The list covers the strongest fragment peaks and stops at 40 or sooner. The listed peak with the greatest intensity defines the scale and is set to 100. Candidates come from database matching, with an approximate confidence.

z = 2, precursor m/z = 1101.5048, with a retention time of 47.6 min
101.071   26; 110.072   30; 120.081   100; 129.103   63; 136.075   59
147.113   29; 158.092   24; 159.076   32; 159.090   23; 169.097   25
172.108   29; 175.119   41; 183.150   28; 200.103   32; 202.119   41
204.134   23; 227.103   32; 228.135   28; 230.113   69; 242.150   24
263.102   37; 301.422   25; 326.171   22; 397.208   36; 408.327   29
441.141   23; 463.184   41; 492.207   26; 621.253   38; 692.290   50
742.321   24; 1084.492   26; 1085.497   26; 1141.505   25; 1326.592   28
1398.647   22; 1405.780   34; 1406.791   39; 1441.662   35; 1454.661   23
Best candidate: (cam)-TAFDEAIAELDTLNEDSYK
Confidence: 0.90
Modified residues: carbamidomethylation on the N-terminus; Elemental formula: C95H144N22O38; Error: -2.8 ppm; Intensity explained: 49%; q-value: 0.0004; Precursor neutral mass: 2200.995 Da; Order not fixed by the main ion series: F3-D4, I7-A8, E9-L10, D11-D16, S17-Y18
Ions assigned: 120.08 [imm. F], 129.10 [y1-H2O], 136.08 [imm. Y], 147.11 [y1], 159.08 [b1], 202.12 [a2], 230.11 [b2], 397.21 [y3], 463.18 [int(AFDE)], 492.21 [b4], 621.25 [b5], 692.29 [b6], 1084.49 [y9], 1085.50 [y9 isotope], 1326.59 [y11]

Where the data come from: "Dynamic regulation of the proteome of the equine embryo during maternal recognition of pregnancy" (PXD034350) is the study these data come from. Sample source (organism): Equus caballus. Recorded for this sample: material: embryo (conceptus). For digestion, trypsin was used. Spectra from Q Exactive HF, fragmentation method HCD.